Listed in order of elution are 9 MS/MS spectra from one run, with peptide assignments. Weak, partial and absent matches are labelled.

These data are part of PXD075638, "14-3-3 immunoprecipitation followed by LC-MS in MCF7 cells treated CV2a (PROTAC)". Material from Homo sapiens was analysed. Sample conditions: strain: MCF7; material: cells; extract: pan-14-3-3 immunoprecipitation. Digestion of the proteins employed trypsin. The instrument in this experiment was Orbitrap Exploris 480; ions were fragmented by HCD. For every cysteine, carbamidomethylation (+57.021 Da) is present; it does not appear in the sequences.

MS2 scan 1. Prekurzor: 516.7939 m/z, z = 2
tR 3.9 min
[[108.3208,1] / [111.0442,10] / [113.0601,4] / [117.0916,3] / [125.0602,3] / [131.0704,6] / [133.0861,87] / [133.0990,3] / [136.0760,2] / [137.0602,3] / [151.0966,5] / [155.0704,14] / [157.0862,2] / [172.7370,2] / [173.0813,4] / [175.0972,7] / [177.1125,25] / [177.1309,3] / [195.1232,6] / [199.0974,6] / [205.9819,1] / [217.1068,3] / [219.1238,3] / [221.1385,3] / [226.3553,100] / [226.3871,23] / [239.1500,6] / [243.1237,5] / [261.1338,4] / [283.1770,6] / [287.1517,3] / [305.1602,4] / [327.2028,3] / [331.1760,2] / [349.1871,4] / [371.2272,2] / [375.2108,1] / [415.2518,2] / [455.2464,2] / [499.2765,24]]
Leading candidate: unidentified

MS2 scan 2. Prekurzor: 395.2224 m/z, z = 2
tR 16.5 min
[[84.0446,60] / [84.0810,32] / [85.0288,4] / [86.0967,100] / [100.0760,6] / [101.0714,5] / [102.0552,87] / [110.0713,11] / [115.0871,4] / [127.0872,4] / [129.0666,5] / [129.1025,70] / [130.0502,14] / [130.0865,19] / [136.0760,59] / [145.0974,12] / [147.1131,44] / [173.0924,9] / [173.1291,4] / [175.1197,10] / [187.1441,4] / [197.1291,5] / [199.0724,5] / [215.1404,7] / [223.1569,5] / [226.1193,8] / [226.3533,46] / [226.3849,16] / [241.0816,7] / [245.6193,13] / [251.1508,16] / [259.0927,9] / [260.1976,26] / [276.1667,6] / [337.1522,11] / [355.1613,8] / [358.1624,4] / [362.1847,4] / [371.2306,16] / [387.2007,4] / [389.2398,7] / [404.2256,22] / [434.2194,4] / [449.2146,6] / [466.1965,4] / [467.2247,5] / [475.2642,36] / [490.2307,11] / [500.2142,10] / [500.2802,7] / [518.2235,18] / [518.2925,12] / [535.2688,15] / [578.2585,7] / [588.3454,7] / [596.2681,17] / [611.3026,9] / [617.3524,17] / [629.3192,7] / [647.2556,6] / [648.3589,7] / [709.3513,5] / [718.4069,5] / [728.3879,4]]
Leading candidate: unknown

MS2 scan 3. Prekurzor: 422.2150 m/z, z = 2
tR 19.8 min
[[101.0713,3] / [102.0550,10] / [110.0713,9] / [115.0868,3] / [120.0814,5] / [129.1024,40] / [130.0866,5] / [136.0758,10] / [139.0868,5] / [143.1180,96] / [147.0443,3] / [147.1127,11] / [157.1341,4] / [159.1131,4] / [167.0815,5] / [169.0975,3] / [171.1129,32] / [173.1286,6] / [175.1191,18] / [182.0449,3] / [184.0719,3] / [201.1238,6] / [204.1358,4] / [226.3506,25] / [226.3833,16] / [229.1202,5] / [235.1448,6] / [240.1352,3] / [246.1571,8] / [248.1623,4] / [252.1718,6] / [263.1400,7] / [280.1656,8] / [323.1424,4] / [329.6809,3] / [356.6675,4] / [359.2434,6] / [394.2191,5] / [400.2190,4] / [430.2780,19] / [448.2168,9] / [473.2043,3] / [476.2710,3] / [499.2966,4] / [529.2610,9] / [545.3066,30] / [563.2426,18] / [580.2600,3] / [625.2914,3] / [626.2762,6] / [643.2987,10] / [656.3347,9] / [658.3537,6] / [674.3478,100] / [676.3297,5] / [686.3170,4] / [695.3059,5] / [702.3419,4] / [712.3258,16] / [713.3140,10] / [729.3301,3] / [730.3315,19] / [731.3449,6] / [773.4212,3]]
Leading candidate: no reliable match

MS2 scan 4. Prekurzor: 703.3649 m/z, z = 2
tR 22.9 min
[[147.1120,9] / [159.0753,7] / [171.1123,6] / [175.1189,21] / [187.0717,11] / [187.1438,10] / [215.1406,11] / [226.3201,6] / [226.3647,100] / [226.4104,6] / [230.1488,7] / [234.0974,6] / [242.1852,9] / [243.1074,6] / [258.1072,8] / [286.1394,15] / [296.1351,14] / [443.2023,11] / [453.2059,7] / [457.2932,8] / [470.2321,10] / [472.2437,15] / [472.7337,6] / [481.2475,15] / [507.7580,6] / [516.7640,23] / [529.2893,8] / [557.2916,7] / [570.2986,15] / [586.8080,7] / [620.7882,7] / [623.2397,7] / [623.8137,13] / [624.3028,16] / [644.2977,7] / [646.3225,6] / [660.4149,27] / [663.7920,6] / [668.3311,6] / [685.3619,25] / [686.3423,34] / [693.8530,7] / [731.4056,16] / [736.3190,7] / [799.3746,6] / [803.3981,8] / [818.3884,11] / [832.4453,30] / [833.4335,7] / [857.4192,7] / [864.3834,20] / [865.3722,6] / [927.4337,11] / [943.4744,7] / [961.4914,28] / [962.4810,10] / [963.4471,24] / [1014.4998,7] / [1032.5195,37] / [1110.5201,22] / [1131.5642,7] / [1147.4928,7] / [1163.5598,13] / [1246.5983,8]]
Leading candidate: unknown

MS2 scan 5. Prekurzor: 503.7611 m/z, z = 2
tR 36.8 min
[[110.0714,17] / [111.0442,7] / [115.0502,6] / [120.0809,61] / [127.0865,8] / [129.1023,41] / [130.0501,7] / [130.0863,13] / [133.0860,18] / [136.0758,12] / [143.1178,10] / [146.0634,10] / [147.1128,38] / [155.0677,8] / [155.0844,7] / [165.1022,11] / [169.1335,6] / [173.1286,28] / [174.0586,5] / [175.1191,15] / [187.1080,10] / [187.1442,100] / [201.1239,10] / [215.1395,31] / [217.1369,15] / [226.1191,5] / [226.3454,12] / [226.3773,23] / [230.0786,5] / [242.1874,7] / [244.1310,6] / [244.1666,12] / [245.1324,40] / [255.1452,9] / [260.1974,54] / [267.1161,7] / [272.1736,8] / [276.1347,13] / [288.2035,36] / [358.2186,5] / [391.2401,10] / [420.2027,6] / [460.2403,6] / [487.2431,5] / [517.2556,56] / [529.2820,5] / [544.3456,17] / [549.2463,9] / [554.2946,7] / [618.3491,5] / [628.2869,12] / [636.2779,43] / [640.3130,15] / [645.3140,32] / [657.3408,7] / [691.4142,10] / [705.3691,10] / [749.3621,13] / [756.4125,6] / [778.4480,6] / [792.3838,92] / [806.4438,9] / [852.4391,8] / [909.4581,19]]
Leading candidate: TLRSEASDK [0.75]
Ions assigned:
ion	m/z
y1	147.1128
y4	420.2027
y5	549.2463
y6	636.2779
y7	792.3838
b2	215.1395
y1-H2O	129.1023
y1-NH3	130.0863
y2-H2O	244.1310
a2	187.1442

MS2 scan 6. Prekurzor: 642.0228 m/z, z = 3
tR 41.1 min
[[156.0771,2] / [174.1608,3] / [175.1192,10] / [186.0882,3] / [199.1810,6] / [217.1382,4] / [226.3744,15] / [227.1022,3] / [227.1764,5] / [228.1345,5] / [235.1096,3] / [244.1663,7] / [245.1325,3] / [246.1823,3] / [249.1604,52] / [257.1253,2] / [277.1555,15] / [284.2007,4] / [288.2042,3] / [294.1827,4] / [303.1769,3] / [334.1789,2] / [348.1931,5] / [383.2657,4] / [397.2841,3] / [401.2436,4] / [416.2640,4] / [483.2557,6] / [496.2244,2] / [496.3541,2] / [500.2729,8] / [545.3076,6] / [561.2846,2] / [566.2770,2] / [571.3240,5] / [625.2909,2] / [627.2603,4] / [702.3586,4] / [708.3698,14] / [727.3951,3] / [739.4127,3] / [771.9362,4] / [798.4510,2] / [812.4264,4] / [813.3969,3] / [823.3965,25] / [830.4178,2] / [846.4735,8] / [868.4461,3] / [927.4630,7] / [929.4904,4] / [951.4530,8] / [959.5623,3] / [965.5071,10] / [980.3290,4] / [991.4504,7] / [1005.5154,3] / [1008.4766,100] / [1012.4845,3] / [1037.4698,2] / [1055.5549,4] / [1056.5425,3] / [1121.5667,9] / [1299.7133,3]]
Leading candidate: GISTKPVYIPEVELNHK [0.45]
Ions assigned:
ion	m/z
y6	739.4127
y7	868.4461
y8	965.5071
y8++	483.2557
b8	846.4735
b9	959.5623
b15-NH3++	812.4264
Further peaks fit a co-eluting peptide: YLGQDYEQLR, charge 2, m/z 642.82; its peaks: y1 175.1192, b2 277.1555, y2 288.2042, b3 334.1789, y3 416.2640, y4 545.3076, y5 708.3698, y6 823.3965, y7 951.4530, y8 1008.4766, y9 1121.5667

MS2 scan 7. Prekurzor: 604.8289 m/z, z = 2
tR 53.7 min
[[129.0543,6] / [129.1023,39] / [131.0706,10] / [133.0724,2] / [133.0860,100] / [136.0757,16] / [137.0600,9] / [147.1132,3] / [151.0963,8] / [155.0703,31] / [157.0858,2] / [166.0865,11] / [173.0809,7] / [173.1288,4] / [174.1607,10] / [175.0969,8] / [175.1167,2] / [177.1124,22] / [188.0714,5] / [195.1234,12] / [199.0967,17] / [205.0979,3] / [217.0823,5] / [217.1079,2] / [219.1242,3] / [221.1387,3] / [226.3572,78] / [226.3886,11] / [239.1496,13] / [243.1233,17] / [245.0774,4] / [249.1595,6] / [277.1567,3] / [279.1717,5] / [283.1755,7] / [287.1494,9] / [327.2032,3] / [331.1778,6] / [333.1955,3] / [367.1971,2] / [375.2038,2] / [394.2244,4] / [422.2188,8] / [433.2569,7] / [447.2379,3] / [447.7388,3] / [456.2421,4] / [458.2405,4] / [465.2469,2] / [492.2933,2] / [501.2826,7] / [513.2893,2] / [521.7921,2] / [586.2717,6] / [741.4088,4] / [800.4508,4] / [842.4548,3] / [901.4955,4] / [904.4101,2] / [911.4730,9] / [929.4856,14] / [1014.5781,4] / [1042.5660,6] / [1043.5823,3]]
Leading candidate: unknown

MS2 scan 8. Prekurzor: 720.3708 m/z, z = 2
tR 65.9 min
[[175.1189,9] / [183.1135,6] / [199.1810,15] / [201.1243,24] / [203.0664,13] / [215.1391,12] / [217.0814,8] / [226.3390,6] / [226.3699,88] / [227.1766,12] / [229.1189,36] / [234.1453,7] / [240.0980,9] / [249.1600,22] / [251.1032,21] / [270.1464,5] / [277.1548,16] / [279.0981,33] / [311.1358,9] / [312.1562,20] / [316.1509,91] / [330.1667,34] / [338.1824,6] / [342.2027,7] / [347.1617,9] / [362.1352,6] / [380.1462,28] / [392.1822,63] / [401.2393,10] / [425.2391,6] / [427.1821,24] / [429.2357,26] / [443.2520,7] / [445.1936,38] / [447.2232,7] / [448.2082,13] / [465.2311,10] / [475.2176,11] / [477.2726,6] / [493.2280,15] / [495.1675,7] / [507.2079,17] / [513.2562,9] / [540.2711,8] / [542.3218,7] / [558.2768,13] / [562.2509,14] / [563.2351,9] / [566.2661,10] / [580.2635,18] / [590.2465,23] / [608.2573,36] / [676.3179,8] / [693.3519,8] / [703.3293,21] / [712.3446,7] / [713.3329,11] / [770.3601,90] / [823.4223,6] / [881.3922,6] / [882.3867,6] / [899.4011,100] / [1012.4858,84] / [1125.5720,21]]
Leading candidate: unidentified
Seems to contain ions of: SDLLLEGFNNYR, charge 2, m/z 720.86; its peaks: y1 175.1189, b2 203.0664, b3 316.1509, y2 338.1824, b4 429.2357, b5 542.3218, y4 566.2661, y5 713.3329, y6 770.3601, y7 899.4011, y8 1012.4858, y9 1125.5720

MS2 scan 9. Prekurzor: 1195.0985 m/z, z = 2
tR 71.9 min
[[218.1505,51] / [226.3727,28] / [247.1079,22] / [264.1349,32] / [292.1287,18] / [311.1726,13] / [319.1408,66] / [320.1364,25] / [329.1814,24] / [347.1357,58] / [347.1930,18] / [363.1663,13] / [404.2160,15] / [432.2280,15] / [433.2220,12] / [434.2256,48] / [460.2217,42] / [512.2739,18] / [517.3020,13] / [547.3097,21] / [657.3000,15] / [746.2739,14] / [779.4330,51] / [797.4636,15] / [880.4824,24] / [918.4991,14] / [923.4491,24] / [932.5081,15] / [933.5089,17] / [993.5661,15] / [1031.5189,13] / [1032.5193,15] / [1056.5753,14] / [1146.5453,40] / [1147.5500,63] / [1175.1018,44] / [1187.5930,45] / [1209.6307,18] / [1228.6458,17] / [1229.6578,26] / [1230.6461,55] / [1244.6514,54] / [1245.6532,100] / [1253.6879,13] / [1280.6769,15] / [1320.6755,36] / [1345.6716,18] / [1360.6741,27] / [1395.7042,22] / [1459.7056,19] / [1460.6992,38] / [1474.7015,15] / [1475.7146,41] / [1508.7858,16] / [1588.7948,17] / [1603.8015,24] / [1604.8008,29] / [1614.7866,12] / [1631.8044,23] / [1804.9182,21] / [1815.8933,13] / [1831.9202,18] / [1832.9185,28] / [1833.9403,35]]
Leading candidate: unknown